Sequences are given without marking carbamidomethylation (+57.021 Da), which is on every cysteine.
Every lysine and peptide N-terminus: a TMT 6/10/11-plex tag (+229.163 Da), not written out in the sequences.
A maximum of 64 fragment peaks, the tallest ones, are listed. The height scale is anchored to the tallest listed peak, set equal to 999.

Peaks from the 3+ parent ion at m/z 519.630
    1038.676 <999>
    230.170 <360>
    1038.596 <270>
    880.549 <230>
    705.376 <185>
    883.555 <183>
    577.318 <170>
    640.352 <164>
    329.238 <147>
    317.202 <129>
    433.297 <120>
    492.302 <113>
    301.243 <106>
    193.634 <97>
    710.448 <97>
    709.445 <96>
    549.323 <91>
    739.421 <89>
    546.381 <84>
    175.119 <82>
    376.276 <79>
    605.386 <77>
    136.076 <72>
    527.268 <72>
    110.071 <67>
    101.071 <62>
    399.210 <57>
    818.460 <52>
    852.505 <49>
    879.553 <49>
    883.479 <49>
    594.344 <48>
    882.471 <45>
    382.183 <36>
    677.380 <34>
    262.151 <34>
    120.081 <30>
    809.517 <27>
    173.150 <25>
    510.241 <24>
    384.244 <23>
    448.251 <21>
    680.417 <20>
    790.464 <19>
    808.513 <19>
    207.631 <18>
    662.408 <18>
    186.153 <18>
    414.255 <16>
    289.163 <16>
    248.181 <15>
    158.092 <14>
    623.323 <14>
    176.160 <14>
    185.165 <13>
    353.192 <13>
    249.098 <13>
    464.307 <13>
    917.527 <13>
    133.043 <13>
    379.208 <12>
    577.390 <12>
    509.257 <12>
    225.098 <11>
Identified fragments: 175.119 = y1 | 262.151 = y2 | 399.210 = y3 | 527.268 = y4 | 640.352 = y5 | 739.421 = y6 | 852.505 = y7 | 317.202 = b1 | 414.255 = b2 | 577.318 = b3 | 705.376 = b4 | 818.460 = b5 | 917.527 = b6 | 158.092 = y1-NH3 | 382.183 = y3-NH3 | 509.257 = y4-H2O | 510.241 = y4-NH3 | 623.323 = y5-NH3 | 549.323 = a3 | 677.380 = a4 | 790.464 = a5 | 379.208 = int. LQH | 101.071 = immonium Q | 110.071 = immonium H | 136.076 = immonium Y | 230.170 = cleaved tag
What it could be:
1. SPYQLVLQHSR, 0.99
Modified residues: only the fixed ones; Theoretical neutral mass: 1555.8674 Da; Bond coverage: 10 of 10; Organism: Homo sapiens

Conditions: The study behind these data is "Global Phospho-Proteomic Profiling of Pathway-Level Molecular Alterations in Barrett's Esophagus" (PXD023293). The sample comes from Homo sapiens. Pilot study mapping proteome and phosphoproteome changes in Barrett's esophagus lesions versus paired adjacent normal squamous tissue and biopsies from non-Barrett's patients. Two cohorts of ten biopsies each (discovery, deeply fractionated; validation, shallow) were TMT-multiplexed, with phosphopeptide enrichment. Sample conditions: material: esophageal biopsy; multiplexed: Barrett's esophagus, paired adjacent normal and non-Barrett's control biopsies. The peptides result from digestion with trypsin. Recorded on Q Exactive HF-X. Where isotope peaks gave a fragment's charge, it was converted to its singly charged m/z.